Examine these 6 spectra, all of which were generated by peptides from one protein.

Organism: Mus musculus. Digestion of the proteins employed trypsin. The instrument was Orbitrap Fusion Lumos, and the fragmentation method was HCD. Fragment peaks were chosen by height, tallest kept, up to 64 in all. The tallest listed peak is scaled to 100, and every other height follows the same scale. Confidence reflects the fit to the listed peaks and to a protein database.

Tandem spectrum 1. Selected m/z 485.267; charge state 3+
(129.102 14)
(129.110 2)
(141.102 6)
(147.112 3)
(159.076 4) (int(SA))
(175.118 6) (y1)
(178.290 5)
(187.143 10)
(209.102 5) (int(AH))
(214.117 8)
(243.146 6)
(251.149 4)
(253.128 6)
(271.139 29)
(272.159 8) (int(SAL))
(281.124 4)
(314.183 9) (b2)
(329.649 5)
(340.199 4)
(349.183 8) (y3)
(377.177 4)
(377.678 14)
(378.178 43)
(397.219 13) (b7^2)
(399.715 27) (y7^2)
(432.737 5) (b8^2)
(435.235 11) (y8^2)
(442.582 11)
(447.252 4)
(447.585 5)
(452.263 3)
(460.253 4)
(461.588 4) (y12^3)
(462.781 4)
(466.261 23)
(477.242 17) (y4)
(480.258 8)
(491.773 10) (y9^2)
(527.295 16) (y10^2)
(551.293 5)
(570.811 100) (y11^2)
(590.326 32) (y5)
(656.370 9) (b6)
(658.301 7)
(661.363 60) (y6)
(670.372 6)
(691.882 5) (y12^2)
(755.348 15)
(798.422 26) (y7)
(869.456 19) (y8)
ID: AK(+114.04)SALAHALQSSR (prob. 99%)

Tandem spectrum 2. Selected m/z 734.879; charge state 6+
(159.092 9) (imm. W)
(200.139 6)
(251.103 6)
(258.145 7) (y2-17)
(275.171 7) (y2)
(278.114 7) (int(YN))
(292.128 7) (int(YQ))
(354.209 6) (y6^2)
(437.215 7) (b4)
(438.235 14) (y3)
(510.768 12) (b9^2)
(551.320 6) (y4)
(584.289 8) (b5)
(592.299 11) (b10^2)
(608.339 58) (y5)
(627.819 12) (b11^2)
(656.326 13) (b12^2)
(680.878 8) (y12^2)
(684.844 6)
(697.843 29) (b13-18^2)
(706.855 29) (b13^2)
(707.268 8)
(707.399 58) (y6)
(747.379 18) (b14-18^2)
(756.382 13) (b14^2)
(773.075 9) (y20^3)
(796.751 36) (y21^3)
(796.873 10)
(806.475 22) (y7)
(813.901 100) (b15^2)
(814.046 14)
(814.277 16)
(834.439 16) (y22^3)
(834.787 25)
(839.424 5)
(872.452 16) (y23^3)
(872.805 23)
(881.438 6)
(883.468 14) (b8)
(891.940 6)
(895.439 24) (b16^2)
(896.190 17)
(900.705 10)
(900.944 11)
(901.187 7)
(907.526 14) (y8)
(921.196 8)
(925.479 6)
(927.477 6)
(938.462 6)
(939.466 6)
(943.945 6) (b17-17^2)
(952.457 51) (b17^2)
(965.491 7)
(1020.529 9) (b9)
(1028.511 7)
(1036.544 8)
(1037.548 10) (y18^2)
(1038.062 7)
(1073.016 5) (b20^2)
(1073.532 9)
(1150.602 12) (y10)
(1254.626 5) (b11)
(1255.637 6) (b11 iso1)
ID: VEAHFSLVHYAGTVDYNIAGWLDKNKDPLNETVVGLYQK (prob. 99%)

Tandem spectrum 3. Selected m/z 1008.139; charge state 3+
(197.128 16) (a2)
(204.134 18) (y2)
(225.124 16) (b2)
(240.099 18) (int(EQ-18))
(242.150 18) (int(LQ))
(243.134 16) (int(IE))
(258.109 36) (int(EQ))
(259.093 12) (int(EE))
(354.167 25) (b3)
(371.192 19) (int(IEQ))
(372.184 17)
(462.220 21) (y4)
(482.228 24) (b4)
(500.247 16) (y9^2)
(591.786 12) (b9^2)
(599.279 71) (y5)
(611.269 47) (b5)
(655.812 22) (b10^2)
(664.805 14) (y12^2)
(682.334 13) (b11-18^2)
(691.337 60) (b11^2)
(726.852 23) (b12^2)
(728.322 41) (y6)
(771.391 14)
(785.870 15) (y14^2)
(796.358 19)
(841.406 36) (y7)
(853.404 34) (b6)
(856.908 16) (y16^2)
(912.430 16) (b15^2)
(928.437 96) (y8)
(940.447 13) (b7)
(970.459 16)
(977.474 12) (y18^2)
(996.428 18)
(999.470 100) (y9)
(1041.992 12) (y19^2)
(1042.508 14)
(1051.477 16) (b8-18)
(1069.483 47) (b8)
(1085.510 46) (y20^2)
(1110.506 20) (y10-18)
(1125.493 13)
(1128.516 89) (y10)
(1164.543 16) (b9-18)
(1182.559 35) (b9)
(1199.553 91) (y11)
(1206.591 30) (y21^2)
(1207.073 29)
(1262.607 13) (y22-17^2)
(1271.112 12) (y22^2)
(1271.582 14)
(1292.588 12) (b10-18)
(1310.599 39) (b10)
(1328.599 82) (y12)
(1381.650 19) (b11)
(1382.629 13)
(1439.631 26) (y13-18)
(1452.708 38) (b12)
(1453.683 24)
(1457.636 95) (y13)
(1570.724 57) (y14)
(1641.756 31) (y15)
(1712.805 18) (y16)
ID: (-17.03)-QIEQEK(+114.04)SELQAALEEAEASLEHEEGK (prob. 99%)

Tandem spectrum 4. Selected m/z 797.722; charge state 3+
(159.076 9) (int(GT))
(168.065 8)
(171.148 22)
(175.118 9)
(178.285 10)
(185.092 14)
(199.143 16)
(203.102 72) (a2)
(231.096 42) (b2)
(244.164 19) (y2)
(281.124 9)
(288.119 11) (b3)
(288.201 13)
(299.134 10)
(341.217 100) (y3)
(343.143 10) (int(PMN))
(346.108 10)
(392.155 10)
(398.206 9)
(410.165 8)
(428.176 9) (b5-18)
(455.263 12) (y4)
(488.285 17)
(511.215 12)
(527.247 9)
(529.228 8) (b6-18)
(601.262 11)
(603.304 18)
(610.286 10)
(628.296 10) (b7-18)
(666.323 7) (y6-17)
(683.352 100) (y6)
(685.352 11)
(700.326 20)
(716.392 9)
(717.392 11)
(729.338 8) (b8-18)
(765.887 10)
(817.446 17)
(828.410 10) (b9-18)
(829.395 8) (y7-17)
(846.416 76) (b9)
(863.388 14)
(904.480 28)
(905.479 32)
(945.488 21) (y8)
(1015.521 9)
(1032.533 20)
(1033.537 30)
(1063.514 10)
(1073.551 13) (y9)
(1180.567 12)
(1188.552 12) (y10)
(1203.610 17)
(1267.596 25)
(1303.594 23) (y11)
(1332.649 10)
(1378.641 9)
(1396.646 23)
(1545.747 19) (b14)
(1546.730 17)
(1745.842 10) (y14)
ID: TEGGTTVTVK(+114.04)DDQVYPMNPPK (prob. 99%)

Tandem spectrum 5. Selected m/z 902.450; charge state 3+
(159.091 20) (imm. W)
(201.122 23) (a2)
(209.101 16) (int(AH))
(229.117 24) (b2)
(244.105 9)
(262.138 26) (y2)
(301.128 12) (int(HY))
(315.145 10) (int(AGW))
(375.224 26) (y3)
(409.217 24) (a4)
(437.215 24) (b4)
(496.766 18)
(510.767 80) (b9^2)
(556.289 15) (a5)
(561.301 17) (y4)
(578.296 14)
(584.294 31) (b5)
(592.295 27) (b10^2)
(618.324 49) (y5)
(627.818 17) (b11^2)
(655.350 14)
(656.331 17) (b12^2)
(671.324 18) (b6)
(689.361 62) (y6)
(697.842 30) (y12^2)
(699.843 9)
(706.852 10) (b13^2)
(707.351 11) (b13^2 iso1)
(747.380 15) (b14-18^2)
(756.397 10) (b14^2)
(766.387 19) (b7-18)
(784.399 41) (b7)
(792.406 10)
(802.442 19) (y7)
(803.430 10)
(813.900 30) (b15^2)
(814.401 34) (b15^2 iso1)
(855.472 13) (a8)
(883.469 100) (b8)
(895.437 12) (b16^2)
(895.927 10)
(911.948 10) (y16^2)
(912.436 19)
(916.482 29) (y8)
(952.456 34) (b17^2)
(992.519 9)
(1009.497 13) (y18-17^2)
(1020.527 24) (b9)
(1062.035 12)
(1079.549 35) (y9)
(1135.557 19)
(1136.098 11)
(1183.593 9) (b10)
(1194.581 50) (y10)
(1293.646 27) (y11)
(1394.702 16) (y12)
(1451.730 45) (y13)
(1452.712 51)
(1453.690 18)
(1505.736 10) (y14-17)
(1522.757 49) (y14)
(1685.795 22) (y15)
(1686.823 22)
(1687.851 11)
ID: VEAHFSLVHYAGTVDYNIAGWLDK (prob. 99%)

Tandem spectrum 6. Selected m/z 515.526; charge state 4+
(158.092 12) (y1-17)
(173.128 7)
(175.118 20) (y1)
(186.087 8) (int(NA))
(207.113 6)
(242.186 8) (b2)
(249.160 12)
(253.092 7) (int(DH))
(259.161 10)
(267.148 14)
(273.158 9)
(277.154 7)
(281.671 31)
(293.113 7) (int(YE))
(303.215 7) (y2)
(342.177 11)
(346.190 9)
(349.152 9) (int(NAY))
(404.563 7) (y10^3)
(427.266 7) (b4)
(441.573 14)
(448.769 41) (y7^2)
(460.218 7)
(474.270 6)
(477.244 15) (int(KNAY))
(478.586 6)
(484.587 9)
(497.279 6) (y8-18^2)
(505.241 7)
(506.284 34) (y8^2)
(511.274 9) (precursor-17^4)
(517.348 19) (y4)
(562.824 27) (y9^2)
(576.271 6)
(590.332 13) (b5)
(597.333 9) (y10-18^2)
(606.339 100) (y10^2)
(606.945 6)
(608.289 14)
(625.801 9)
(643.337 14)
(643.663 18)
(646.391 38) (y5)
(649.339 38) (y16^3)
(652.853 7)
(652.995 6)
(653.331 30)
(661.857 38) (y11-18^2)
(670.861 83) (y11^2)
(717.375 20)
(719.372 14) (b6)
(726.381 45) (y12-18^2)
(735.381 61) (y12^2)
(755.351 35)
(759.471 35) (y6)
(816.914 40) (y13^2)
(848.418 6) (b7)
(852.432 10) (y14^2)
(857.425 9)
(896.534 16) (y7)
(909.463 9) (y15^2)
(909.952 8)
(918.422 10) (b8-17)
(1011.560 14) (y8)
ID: IKNAYEESLDHLETLKR (prob. 99%)

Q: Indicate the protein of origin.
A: Myosin-1 (Myh1, Q5SX40).